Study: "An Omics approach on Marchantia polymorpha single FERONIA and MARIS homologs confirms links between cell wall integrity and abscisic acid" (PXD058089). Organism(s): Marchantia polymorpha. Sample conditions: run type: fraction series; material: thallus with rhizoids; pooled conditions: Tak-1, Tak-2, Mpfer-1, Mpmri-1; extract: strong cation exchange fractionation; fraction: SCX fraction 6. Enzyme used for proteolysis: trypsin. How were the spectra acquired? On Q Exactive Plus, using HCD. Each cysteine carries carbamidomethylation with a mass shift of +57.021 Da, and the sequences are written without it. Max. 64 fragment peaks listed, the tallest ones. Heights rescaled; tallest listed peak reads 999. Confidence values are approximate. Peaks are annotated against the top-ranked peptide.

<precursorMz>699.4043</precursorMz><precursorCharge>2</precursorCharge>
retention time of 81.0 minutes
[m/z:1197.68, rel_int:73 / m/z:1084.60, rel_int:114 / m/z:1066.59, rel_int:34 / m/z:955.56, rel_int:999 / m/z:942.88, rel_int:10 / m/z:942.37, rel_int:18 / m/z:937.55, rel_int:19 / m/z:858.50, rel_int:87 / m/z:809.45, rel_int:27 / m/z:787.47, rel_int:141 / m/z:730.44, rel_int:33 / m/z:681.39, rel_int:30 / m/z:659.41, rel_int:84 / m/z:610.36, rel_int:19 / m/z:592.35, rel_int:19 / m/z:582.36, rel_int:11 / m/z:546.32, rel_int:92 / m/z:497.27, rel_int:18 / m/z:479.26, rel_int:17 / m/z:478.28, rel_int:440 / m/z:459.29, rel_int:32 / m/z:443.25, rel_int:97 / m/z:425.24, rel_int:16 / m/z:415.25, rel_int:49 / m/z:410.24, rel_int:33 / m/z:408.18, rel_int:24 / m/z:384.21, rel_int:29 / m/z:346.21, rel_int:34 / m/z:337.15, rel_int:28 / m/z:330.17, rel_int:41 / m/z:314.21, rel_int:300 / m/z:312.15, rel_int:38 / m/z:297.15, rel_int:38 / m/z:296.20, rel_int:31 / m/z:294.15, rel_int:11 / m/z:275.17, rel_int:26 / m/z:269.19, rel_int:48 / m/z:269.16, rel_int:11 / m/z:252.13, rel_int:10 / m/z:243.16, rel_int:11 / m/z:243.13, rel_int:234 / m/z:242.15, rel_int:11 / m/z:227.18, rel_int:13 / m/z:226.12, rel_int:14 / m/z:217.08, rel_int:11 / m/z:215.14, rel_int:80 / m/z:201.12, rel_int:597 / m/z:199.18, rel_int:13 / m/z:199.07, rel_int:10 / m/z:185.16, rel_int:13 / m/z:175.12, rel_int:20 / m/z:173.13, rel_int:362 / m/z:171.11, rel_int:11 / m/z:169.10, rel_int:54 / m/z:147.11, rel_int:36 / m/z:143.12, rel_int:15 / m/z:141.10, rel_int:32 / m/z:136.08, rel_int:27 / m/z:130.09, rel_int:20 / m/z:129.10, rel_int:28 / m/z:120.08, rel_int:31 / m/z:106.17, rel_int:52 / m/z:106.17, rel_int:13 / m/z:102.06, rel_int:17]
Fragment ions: 147.11 (y1 +K); 275.17 (y3 +GA); 346.21 (y4 +A); 459.29 (y5 +L); 546.32 (y6 +S); 659.41 (y7 +L); 730.44 (y8 +A); 787.47 (y9 +G); 858.50 (y10 +A); 955.56 (y11 +P); 478.28 (y11(2+)); 1084.60 (y12 +E); 1197.68 (y13 +L); 201.12 (b2 +SI); 314.21 (b3 +L); 443.25 (b4 +E); 129.10 (y1-H2O); 130.09 (y1-NH3); 937.55 (y11-H2O); 1066.59 (y12-H2O); 296.20 (b3-H2O); 425.24 (b4-H2O); 173.13 (a2); 415.25 (a4); 141.10 (int PA-CO); 169.10 (int PA); 199.18 (int IL-CO); 215.14 (int LE-CO); 226.12 (int PAG); 227.18 (int IL); 242.15 (int GAL); 243.13 (int LE); 297.15 (int PAGA); 410.24 (int PAGAL); 497.27 (int PAGALS); 102.06 (imm E)
Call: SILEPAGALSLAGAK
Est. probability: 99%
Chemical formula: C62H108N16O20 | Matched intensity: 88%